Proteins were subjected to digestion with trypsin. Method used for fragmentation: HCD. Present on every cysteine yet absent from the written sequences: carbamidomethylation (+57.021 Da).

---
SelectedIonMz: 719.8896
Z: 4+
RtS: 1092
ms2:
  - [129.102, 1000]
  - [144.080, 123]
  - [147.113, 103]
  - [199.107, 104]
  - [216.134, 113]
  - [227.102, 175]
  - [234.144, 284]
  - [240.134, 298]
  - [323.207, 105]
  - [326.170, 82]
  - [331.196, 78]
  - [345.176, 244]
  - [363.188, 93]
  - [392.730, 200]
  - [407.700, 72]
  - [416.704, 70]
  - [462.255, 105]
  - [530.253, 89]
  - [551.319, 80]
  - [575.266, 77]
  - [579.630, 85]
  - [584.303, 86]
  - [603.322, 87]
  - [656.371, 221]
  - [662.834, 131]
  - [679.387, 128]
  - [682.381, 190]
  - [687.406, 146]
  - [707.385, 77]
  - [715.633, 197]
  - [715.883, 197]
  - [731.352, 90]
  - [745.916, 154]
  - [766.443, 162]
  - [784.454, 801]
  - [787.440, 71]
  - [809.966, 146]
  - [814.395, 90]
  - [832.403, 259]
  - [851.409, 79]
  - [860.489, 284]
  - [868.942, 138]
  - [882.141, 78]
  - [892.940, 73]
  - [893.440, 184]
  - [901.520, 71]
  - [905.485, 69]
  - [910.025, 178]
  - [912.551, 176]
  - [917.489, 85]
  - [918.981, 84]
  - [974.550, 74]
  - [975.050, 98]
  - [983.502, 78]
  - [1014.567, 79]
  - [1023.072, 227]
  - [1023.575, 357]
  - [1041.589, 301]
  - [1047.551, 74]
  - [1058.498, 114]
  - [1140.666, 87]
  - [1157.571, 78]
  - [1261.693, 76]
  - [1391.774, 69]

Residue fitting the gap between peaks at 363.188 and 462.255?
Difference 99.067, in line with valine (V) (residue mass 99.068).

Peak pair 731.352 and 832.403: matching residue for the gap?
Delta = 101.051; match: threonine (T) (residue mass 101.048).

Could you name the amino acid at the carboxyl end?
K, that is, lysine.

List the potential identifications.
KESKEETPEVTKVNHVEKPPKVESK
Reliability: 0.99

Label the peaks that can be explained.
| m/z | ion |
|---|---|
| 129.10 | y1-18 |
| 147.11 | y1 |
| 199.11 | internal TP |
| 216.13 | y2-18 |
| 227.10 | internal PE |
| 234.14 | y2 |
| 240.13 | b2-18 |
| 323.21 | internal KPP |
| 326.17 | internal PEV |
| 345.18 | b3 |
| 363.19 | y3 |
| 392.73 | y7^2+ |
| 407.70 | b7-18^2+ |
| 416.70 | b7^2+ |
| 462.26 | y4 |
| 551.32 | internal PPKVE |
| 579.63 | b15^3+ |
| 584.30 | b5-18 |
| 682.38 | y18^3+ |
| 687.41 | y6 |
| 715.63 | precursor-17^4+ |
| 715.88 | precursor-17^4+ isotope |
| 731.35 | b6 |
| 745.92 | y13^2+ |
| 766.44 | y7-18 |
| 784.45 | y7 |
| 809.97 | y14^2+ |
| 814.40 | b7-18 |
| 832.40 | b7 |
| 860.49 | y15^2+ |
| 868.94 | b15^2+ |
| 910.03 | y16^2+ |
| 912.55 | y8 |
| 974.55 | y17^2+ |
| 975.05 | y17^2+ isotope |
| 1014.57 | y18-17^2+ |
| 1023.07 | y18^2+ |
| 1023.58 | y9-18 |
| 1041.59 | y9 |
| 1058.50 | b9 |
| 1140.67 | y10 |
| 1157.57 | b10 |
| 1391.77 | y12 |

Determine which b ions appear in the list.
b3, b6, b7, b9, b10 and b15.

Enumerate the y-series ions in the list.
y1, y2, y3, y4, y6, y7, y8, y9, y10, y12, y13, y14, y15, y16, y17 and y18.

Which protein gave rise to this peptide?
Microtubule-associated protein 1B (MAP1B, P46821), residues 559 to 583.

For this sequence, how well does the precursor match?
Theoretical m/z = 719.8896, thus error = +0.1 ppm.